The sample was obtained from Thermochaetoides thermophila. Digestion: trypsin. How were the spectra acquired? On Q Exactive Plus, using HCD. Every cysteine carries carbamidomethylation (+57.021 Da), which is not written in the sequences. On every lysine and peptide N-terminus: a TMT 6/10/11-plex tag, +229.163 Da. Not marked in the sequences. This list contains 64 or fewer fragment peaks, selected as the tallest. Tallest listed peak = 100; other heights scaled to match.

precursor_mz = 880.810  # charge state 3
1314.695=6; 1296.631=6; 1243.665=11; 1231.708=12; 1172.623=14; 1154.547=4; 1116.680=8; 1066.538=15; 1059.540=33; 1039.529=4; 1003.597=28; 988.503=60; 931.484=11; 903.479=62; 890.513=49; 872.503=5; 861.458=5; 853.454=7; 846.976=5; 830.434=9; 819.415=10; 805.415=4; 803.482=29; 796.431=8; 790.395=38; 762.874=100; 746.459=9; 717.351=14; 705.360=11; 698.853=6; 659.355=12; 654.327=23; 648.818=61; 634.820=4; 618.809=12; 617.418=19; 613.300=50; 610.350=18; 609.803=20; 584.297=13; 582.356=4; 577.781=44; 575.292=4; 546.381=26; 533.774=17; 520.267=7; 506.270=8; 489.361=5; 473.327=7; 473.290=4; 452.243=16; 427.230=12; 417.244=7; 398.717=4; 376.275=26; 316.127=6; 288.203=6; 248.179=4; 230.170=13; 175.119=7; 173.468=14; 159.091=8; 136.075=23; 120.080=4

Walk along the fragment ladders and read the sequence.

The precursor ion (m/z 880.810, charge 3+) has a neutral mass of 2639.408 Da.

y-ion series, C-terminus onward, starting at 19.018 (water plus a proton):
y1 376.275: +357.257 = K(+229.16)
y2 489.361: +113.086 = L/I
y3 546.381: +57.020 = G
y4 617.418: +71.037 = A
y5 746.459: +129.041 = E
y6 803.482: +57.023 = G
y7 890.513: +87.031 = S
y8 1003.597: +113.084 = L/I
y9 1116.680: +113.083 = L/I
y10 1231.708: +115.028 = D
What remains between the final y ion and the whole peptide (MH+)? 1408.71 = an unread stretch

b ions, from the N-terminus, starting at a proton (1.007):
b ion 473.290: +472.283 = a gap (could be G + W, or R + S, after taking off the terminal +229.16, in either order)
b ion 610.350: +137.060 = H
b ion 796.431: +186.081 = W
b ion 853.454: +57.023 = G
b ion 1039.529: +186.075 = W
b ion 1154.547: +115.018 = D
b ion 1296.631: +142.084 = a mass that would fit A + A

b 1296.631 plus y 1231.708 differs from the neutral mass plus two protons by 113.08 = L/I

Partial sequence: [gap 472.283]HWGWD[gap 142.084]LDLLSGEAGLK. Any L could be I.

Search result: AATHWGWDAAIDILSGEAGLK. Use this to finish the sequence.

- (tmt)-AAT: calculated 472.285, observed 472.283
- AA: calculated 142.074, observed 142.084
Whole peptide: calculated 2639.411 Da, measured 2639.408.

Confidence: 99%
What each peak is: 762.874 b12++ | 648.818 b10++ | 613.300 b9++ | 890.513 y7 | 577.781 b8++ | 803.482 y6 | 1003.597 y8 | 376.275 y1 | 546.381 y3 | 617.418 y4 | 610.350 b4 | 230.170 intact tag | 1231.708 y10 | 427.230 b6++ | 705.360 b11++ | 819.415 b13++ | 746.459 y5 | 1116.680 y9 | 796.431 b5 | 159.091 immonium W | 853.454 b6 | 520.267 b7++ | 1296.631 b10 | 489.361 y2 | 872.503 y7-H2O | 1154.547 b8 | 473.290 b3 | 1039.529 b7 | 398.717 b5++ | 582.356 a4
Looks chimeric with: VTDNMIYTSAAALAGTLNADEIR (3+), giving 175.119 y1 | 288.203 y2 | 417.244 y3 | 659.355 b4 | 717.351 y6 | 790.395 b5 | 830.434 y7 | 903.479 b6 | 931.484 y8 | 988.503 y9 | 1059.540 y10 | 1066.538 b7 | 1172.623 y11 | 1243.665 y12 | 1314.695 y13